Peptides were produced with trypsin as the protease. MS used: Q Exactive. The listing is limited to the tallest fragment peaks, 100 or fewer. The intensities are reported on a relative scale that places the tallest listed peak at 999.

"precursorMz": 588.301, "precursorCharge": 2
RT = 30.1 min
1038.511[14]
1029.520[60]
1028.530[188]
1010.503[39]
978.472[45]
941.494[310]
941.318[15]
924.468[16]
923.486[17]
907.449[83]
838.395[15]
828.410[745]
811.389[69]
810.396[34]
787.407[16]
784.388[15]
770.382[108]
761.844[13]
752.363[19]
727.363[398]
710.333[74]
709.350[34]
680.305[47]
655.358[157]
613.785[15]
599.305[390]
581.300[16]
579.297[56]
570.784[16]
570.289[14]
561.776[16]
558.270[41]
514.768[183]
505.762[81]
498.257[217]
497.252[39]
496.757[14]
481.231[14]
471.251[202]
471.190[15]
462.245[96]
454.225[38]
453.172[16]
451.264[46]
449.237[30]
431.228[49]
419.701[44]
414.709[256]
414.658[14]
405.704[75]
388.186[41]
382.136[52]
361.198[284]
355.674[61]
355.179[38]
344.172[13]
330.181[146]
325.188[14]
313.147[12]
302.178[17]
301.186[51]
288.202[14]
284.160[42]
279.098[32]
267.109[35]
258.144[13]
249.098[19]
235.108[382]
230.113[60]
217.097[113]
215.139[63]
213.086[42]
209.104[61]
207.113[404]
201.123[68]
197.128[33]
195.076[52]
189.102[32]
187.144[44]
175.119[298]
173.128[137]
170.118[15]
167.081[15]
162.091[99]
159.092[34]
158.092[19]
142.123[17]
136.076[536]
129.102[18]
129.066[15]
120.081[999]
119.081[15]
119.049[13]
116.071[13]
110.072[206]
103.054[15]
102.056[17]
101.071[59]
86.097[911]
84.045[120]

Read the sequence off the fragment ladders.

The 2+ precursor ion, m/z 588.301, has neutral mass 1174.587 Da.

y series, reading in from the C-terminus, initial value water plus a proton (19.018):
y1 175.119: +156.101 = R
y2 361.198: +186.079 = W
y3 498.257: +137.059 = H
y4 599.305: +101.048 = T
y5 727.363: +128.058 = Q
y6 828.410: +101.047 = T
y7 941.494: +113.084 = L/I
y8 1028.530: +87.036 = S
Interval from the last y ion to the full peptide (MH+): 147.06 = F

b series, read from the N-terminus, beginning at a proton (1.007):
b2 235.108: +234.101 = a gap that could be A + Y, or F + S, or H + P
b4 449.237: +214.129 = a gap that could be L/I + T

Matched peptide: FSLTQTHWR. Calculated mass: 1174.588 Da. Caveat: nothing in these steps tells L from I.

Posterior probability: 0.99
Fragment matches: y1 at 175.12, y2 at 361.20, y3 at 498.26, y4 at 599.31, y5 at 727.36, y6 at 828.41, y6++ at 414.71, y7 at 941.49, y7++ at 471.25, y8 at 1028.53, y8++ at 514.77, b2 at 235.11, b4 at 449.24, y1-NH3 at 158.09, y2-NH3 at 344.17, y3-NH3 at 481.23, y4-H2O at 581.30, y5-H2O at 709.35, y5-NH3 at 710.33, y5-H2O++ at 355.18, y5-NH3++ at 355.67, y6-H2O at 810.40, y6-NH3 at 811.39, y6-H2O++ at 405.70, y7-H2O at 923.49, y7-NH3 at 924.47, y7-H2O++ at 462.25, y8-H2O++ at 505.76, b2-H2O at 217.10, b3-H2O at 330.18, b4-H2O at 431.23, a2 at 207.11, p-H2O++ at 579.30, SL-CO internal at 173.13, LT-CO internal at 187.14, LT-H2O internal at 197.13, SL internal at 201.12, LT internal at 215.14, TQ internal at 230.11, Imm-Q-NH3 at 84.05, Imm-L/I at 86.10, Imm-Q at 101.07, Imm-H at 110.07, Imm-F at 120.08, Imm-W at 159.09